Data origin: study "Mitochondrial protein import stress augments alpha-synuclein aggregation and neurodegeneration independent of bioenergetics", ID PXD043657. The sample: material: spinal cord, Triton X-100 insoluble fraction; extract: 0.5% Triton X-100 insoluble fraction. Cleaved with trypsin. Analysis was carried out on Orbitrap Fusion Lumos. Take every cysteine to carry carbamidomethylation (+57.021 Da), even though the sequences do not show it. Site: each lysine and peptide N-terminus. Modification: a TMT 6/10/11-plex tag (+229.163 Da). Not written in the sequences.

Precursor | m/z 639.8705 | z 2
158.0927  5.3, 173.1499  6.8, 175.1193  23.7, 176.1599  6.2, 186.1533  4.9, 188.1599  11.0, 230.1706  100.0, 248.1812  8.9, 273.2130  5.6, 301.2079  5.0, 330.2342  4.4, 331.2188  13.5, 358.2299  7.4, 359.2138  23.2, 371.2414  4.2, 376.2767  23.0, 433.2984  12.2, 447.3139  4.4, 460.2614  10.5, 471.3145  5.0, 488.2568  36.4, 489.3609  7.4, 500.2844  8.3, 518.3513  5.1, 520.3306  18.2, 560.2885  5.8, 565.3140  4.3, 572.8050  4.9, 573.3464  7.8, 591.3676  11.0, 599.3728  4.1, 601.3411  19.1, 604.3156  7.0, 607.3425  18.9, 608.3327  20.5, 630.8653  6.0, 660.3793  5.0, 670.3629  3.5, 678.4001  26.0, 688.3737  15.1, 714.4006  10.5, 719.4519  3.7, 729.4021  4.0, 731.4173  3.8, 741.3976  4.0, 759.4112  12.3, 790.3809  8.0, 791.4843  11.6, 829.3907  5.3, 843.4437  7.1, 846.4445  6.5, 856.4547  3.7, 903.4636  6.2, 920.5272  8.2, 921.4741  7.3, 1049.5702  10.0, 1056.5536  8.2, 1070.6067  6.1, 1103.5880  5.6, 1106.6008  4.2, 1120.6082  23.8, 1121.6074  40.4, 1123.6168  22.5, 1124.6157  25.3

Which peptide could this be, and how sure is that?
EELSASGK [0.99]

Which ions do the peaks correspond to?
230.1706 intact tag; 331.2188 a1; 359.2138 b1; 376.2767 y1; 433.2984 y2; 460.2614 a2; 488.2568 b2; 520.3306 y3; 573.3464 a3; 591.3676 y4; 601.3411 b3; 630.8653 p-H2O^2+; 660.3793 a4; 670.3629 b4-H2O; 678.4001 y5; 688.3737 b4; 731.4173 a5; 741.3976 b5-H2O; 759.4112 b5; 791.4843 y6; 846.4445 b6; 903.4636 b7; 920.5272 y7

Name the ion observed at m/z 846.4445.
The ion b6 gives the peak at m/z 846.4445; it corresponds to the first 6 residues (EELSAS), charge 1+.

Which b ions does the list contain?
b1, b2, b3, b4, b5, b6 and b7.

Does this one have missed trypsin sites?
No site was missed.